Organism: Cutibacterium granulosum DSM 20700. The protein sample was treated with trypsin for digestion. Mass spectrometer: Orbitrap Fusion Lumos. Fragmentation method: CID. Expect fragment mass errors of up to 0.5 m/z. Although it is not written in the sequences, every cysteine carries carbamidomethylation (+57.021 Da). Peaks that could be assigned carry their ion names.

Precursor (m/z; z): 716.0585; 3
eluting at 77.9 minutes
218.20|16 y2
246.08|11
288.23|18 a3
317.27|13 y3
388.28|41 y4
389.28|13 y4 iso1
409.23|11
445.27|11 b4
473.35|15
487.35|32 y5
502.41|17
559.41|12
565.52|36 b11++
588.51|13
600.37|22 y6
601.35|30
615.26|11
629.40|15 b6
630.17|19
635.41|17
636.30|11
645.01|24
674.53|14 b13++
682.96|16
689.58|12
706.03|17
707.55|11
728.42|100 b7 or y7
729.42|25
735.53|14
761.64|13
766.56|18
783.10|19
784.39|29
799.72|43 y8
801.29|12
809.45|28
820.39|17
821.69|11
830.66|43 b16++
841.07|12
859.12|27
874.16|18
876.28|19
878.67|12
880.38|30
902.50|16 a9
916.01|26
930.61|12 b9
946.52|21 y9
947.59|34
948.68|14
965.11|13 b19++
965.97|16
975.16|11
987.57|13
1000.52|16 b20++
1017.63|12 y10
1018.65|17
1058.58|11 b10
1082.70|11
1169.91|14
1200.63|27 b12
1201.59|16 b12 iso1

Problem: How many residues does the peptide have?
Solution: A total of 21 residues.

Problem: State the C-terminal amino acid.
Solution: Lysine, K.

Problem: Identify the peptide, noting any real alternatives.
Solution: MLAELAVSDQAAFAQLVAVAK 0.99

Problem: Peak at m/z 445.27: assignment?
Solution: m/z 445.27 is identified as b4, representing the first 4 residues (MLAE), charge 1+.